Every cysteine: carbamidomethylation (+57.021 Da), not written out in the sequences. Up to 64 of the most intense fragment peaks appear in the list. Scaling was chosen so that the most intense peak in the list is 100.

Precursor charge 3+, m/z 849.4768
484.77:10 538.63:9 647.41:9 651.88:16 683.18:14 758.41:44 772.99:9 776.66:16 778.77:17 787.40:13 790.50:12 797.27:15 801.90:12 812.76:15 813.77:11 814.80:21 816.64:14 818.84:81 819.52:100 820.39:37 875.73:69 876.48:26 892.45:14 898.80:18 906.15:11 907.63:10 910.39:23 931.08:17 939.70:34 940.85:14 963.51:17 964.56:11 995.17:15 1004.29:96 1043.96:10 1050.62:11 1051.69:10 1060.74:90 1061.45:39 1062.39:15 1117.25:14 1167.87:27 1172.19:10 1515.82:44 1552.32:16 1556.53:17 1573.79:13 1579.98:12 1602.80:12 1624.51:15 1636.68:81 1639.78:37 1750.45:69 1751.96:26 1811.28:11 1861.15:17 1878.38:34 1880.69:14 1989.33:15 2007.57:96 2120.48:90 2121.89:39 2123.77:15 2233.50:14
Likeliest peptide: VLTILEQIPGM[Oxidation]VVVADKTAELYK - 90%
Chemical formula: C116H196N26O35S
Theoretical neutral mass: 2545.4077 Da
Share of listed intensity explained: 39%
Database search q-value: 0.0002
Protein: Putative phospholipase B-like 2 (Plbd2, Q3TCN2)
Protein positions: 402-424
Residues the ladder does not order: P9-A15, D16-K23
Explained peaks:
y18++ 1004.29
y19++ 1060.74
y19 2120.48
y15++ 818.84
y15 1636.68
y16++ 875.73
y17++ 939.70
y21++ 1167.87
b8 910.39
y17-NH3 1861.15
y18-H2O++ 995.17
y22+++ 816.64
y20++ 1117.25
y20 2233.50
b15++ 790.50
b15 1579.98

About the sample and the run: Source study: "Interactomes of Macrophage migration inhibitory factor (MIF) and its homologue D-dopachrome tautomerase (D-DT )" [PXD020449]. Source organism: Mus musculus. Protease used: trypsin. Fragment masses are of low resolution, good to about 0.5 m/z.